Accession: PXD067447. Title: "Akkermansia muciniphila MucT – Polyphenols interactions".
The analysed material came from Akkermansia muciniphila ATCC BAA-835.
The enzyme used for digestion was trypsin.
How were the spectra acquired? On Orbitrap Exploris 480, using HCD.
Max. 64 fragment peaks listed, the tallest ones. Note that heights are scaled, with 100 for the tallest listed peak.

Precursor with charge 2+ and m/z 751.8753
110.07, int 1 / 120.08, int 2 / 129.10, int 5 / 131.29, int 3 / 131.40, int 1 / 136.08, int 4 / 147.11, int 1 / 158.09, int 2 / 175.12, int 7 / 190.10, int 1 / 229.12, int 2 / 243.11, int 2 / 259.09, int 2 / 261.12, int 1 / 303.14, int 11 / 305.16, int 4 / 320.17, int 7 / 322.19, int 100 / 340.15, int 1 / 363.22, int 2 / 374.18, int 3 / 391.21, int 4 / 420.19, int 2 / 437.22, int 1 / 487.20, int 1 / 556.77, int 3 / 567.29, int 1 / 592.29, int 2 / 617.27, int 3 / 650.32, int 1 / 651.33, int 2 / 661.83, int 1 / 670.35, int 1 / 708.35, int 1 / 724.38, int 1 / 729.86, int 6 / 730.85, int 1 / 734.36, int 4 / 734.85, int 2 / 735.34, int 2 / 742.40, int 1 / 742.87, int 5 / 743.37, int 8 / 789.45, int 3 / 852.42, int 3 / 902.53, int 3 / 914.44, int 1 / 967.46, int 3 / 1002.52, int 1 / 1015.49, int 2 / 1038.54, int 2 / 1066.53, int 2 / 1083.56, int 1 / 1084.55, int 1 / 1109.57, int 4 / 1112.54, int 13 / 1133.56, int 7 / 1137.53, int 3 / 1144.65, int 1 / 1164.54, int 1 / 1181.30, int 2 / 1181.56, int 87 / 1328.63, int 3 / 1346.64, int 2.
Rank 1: YRAPYTTNVDFR [secure, 99%]
Mods: none; Elemental formula: C68H99N19O20; Calculated monoisotopic mass: 1501.7314 Da; Error: +3.1 ppm; Explained intensity: 81%; Backbone bonds with an ion: 10 of 11; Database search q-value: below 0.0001; Residues whose order the peaks leave open: none
Explained peaks:
y2	322.19
b10	1181.56
y9	1112.54
b2-NH3	303.14
p-NH3++	743.37
y1	175.12
b2	320.17
p-H2O++	742.87
y2-NH3	305.16
b3	391.21
b6-H2O	734.36
immonium Y	136.08
b8	967.46
b3-NH3	374.18
y9++	556.77
y7	852.42
b11	1328.63
a3	363.22
a9	1038.54
y3-NH3	420.19
b9	1066.53
immonium F	120.08
y8	1015.49
b5	651.33
y10++	592.29
y1-NH3	158.09
internal PY	261.12
y3	437.22
b10-NH3	1164.54
y11-NH3++	661.83
y11++	670.35
y5	650.32